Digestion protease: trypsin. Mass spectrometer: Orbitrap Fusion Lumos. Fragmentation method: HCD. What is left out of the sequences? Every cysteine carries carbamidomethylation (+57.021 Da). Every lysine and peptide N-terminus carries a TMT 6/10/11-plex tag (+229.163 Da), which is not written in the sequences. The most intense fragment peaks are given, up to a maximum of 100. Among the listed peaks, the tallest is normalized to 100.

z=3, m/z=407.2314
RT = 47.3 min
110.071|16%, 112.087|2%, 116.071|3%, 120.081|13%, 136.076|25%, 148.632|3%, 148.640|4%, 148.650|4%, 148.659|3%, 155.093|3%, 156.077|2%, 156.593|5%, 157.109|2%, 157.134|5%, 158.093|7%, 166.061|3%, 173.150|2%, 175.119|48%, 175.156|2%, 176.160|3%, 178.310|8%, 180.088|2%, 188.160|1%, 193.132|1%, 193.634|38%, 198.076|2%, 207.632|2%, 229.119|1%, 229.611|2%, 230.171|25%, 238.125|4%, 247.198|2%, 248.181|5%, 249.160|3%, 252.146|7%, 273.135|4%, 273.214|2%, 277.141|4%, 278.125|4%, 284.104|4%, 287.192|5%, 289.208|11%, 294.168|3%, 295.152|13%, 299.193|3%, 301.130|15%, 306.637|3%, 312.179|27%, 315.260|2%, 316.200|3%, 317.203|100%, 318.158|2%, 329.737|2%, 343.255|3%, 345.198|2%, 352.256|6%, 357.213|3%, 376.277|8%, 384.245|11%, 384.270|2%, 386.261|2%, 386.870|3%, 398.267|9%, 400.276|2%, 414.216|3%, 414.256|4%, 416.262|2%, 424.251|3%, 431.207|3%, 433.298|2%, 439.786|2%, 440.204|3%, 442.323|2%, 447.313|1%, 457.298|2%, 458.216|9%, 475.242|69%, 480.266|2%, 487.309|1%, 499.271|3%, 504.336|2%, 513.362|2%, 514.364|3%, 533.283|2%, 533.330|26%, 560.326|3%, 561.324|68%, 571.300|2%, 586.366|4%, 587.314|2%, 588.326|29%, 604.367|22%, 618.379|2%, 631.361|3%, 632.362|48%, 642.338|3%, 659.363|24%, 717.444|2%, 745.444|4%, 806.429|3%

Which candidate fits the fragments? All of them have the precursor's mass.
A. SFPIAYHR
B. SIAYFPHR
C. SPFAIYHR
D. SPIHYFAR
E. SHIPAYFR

C, SPFAIYHR.

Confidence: high
Peaks accounted for:
imm H: 110.071
imm R-NH3: 112.087
imm F: 120.081
imm Y: 136.076
y2(2+): 156.593
y1-H2O: 157.109
y1-NH3: 158.093
y1: 175.119
y3-NH3(2+): 229.611
whole tag: 230.171
y3(2+): 238.125
internal YH-CO: 273.135
a1: 289.208
y2-H2O: 294.168
y2-NH3: 295.152
internal YH: 301.130
y2: 312.179
b1: 317.203
a2: 386.261
internal IYH: 414.216
b2: 414.256
y3-NH3: 458.216
y3: 475.242
a3: 533.330
b3: 561.324
y4-NH3: 571.300
y4: 588.326
a4: 604.367
b4: 632.362
y5-NH3: 642.338
y5: 659.363
b5: 745.444
y6: 806.429